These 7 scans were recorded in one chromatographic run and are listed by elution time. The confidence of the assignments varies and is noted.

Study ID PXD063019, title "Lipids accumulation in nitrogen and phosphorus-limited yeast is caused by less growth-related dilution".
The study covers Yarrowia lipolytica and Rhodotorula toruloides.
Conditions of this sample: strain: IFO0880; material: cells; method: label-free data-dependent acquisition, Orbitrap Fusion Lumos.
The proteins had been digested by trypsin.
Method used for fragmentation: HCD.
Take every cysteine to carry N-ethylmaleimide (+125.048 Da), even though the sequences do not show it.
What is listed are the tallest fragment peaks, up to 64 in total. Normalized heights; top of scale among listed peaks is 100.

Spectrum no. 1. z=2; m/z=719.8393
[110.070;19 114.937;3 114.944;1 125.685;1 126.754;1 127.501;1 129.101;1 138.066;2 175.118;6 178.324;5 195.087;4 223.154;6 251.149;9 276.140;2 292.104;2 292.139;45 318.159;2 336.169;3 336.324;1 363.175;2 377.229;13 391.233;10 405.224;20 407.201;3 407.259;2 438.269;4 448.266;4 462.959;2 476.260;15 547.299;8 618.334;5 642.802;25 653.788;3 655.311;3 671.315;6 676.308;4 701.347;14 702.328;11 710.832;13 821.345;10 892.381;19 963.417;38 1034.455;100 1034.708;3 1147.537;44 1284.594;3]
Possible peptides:
1) PGHIAAACTSTER: 0.99
PTMs: only the fixed ones; Formula: C59H95N19O21S; Explained intensity: 63%
Marked peaks: 110.070 immonium H, 175.118 y1+, 195.087 internal GH, 223.154 internal HI-CO, 251.149 internal HI, 292.139 b3+, 377.229 a4+, 405.224 b4+, 448.266 a5+, 476.260 b5+, 547.299 b6+, 618.334 b7+, 642.802 y11++, 671.315 y12++, 710.832 precursor-H2O++, 821.345 y6+, 892.381 y7+, 963.417 y8+, 1147.537 y10+, 1284.594 y11+

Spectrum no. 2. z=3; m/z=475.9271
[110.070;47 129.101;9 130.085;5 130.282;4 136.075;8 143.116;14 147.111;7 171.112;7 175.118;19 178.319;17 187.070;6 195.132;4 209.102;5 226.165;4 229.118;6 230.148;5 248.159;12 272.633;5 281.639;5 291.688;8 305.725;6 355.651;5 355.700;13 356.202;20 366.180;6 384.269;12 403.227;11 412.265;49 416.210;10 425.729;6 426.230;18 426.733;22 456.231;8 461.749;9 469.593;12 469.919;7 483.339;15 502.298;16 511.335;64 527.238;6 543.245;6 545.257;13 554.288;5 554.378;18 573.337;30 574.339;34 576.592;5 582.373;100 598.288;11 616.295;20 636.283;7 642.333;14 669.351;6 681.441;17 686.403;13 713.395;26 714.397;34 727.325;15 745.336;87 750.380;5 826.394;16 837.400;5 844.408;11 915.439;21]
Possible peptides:
1) RAAIVAVEAEGE[Dehydrated]TK: 0.65
2) RAAIVAVEAE[Dehydrated]GETK: 0.15
3) RAAIVAVEAEGET[Dehydrated]K: 0.05
Marked peaks, assuming the first: 129.101 y1-H2O+, 130.085 y1-NH3+, 143.116 internal VA-CO, 147.111 y1+, 171.112 internal VA, 187.070 internal EG, 229.118 internal VE, 230.148 y2-H2O+, 248.159 y2+, 291.688 b6++, 384.269 a4+, 412.265 b4+, 416.210 y4+, 469.919 precursor-H2O+++, 483.339 a5+, 511.335 b5+, 527.238 y5-H2O+, 545.257 y5+, 554.378 a6+, 582.373 b6+, 598.288 y6-H2O+, 616.295 y6+, 681.441 b7+, 727.325 y7-H2O+, 745.336 y7+, 826.394 y8-H2O+, 844.408 y8+, 915.439 y9+

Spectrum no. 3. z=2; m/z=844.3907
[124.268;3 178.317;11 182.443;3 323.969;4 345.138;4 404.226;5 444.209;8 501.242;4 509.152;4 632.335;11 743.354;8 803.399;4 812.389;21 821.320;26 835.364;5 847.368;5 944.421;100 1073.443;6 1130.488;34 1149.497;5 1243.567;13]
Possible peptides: none found

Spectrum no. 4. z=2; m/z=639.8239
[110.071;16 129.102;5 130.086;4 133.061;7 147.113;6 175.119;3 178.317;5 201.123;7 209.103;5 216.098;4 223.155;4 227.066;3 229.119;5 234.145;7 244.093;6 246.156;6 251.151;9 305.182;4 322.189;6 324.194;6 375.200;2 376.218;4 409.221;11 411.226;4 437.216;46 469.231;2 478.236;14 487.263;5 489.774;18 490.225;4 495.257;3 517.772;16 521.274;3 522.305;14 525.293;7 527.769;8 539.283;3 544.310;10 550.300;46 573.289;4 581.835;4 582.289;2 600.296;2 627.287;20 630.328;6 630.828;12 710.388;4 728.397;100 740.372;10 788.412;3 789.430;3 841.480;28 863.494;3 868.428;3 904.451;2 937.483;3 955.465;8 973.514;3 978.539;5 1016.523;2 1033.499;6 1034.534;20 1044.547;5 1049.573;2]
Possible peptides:
1) [Glu->pyro-Glu]-ELVSQIHDEAR: 0.70
Marked peaks: 110.071 immonium H, 175.119 y1+, 246.156 y2+, 324.194 b3+, 375.200 y3+, 411.226 b4+, 469.231 y8-H2O++, 478.236 y8++, 490.225 y4+, 521.274 b5-H2O+, 527.769 y9++, 539.283 b5+, 627.287 y5+, 630.828 precursor-H2O++, 740.372 y6+, 789.430 b7+, 868.428 y7+, 904.451 b8+, 955.465 y8+, 1033.499 b9+

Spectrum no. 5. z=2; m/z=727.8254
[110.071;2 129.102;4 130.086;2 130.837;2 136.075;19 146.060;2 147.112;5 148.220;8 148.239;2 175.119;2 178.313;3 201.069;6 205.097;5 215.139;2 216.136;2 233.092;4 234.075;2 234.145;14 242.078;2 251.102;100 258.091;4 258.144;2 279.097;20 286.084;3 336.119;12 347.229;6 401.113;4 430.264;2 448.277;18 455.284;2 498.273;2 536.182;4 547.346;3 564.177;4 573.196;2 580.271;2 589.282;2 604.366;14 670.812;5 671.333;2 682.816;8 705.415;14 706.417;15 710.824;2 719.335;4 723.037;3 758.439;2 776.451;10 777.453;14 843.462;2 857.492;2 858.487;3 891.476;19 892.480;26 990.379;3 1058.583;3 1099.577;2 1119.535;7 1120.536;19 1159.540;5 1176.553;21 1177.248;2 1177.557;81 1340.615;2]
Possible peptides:
1) N[Deamidated]YGCDATGVTLSK: 0.95
PTMs: deamidation on N1; Formula: C61H95N15O24S; Explained intensity: 56%
Marked peaks: 129.102 y1-H2O+, 130.086 y1-NH3+, 136.075 immonium Y, 147.112 y1+, 215.139 internal TL, 216.136 y2-H2O+, 234.145 y2+, 251.102 a2+, 258.091 internal GC-CO, 258.144 internal TGV, 279.097 b2+, 286.084 internal GC, 336.119 b3+, 347.229 y3+, 401.113 internal GCD, 430.264 y4-H2O+, 448.277 y4+, 536.182 a4+, 547.346 y5+, 564.177 b4+, 580.271 y11-NH3++, 604.366 y6+, 705.415 y7+, 758.439 y8-H2O+, 776.451 y8+, 891.476 y9+, 1119.535 y10+, 1176.553 y11+

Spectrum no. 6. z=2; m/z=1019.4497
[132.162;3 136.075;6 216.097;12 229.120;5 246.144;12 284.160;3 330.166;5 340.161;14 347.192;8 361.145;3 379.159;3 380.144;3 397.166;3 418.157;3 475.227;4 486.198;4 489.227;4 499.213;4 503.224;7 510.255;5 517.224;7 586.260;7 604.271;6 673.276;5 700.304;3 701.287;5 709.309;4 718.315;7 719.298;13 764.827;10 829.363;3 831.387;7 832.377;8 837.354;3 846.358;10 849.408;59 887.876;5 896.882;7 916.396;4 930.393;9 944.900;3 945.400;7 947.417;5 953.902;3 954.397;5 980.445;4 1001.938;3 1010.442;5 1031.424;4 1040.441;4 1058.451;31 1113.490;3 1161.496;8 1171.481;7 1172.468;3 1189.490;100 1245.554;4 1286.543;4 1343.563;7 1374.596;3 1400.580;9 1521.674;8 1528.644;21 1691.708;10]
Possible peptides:
1) ASDSGVFEHQMPGGQYTNL: 0.99
PTMs: none; Formula: C87H128N24O31S; Explained intensity: 82%; Termini: one end was not made by the enzyme
Marked peaks: 136.075 immonium Y, 216.097 internal TN, 229.120 y2-NH3+, 246.144 y2+, 330.166 y3-NH3+, 340.161 internal PGGQ, 347.192 y3+, 379.159 internal YTN, 397.166 internal HQM, 418.157 b5+, 489.227 a6+, 499.213 b6-H2O+, 503.224 internal PGGQY, 510.255 y4+, 517.224 b6+, 604.271 internal PGGQYT, 764.827 b15++, 832.377 y8-NH3+, 837.354 b16-H2O++, 846.358 b16++, 849.408 y8+, 887.876 b17-H2O++, 896.882 b17++, 930.393 b9+, 944.900 b18-H2O++, 953.902 b18++, 954.397 b18++ isotope, 980.445 y9+, 1010.442 precursor-H2O++, 1040.441 b10-H2O+, 1058.451 b10+, 1161.496 a11+, 1171.481 b11-H2O+, 1172.468 b11-NH3+, 1189.490 b11+, 1245.554 y11+, 1286.543 b12+, 1343.563 b13+, 1374.596 y12+, 1400.580 b14+, 1521.674 y13+, 1528.644 b15+, 1691.708 b16+

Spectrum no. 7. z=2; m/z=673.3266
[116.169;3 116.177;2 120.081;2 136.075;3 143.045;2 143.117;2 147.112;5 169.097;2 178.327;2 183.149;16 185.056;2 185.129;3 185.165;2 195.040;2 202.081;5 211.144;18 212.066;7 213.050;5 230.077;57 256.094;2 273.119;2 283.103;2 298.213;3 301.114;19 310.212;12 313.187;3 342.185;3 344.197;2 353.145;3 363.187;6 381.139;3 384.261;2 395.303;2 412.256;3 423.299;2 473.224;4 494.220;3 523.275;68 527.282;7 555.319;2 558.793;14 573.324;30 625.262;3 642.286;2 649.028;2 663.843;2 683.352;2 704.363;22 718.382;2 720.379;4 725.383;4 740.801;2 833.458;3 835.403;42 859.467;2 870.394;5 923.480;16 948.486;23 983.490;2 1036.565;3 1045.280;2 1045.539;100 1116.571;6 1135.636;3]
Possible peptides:
1) NN[Deamidated]APLMMPISEK: 0.80
2) N[Deamidated]NAPLMMPISEK: 0.15
Marked peaks, assuming the first: 147.112 y1+, 169.097 internal AP, 183.149 internal PL-CO, 202.081 a2+, 211.144 internal PL, 212.066 b2-H2O+, 213.050 b2-NH3+, 230.077 b2+, 273.119 a3+, 283.103 b3-H2O+, 301.114 b3+, 342.185 internal PLM, 363.187 y3+, 381.139 b4-NH3+, 473.224 internal PLMM, 494.220 b5-NH3+, 523.275 y9++, 558.793 y10++, 573.324 y5+, 625.262 b6-NH3+, 642.286 b6+, 704.363 y6+, 835.403 y7+, 948.486 y8+, 1045.539 y9+, 1116.571 y10+